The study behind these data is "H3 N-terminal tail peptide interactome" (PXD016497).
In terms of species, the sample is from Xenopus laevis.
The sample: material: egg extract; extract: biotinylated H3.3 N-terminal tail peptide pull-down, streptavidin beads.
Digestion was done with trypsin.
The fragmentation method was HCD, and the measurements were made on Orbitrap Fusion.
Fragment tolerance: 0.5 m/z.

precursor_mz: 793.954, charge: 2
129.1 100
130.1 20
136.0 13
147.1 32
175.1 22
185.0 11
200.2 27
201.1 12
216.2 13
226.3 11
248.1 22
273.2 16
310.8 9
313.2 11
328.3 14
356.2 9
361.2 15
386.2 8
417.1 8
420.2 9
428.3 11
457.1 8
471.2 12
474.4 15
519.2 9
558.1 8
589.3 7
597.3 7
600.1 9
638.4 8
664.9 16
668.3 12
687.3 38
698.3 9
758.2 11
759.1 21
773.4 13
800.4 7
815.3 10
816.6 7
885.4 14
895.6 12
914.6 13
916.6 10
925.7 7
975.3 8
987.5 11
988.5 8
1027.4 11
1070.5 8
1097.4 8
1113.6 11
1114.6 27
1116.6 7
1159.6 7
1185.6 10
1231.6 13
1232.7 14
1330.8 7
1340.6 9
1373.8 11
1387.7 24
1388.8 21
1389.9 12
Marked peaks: [(147.1, "y1"), (248.1, "y2"), (361.2, "y3"), (474.4, "y4"), (589.3, "y5"), (815.3, "y7"), (916.6, "y8"), (987.5, "y9"), (1116.6, "y10"), (1231.6, "y11"), (1330.8, "y12"), (1387.7, "y13"), (200.2, "b2"), (356.2, "b4"), (471.2, "b5"), (600.1, "b6"), (885.4, "b9"), (1113.6, "b11"), (129.1, "y1-18"), (457.1, "y4-17"), (328.3, "a4"), (988.5, "y9 isotope"), (1388.8, "y13 isotope")]
Top hit: AKGVDEATIIDILTK, 99%
Modifications: none; Explained intensity: 45%; Bonds covered: 13 of 14; Measured neutral mass: 1585.893 Da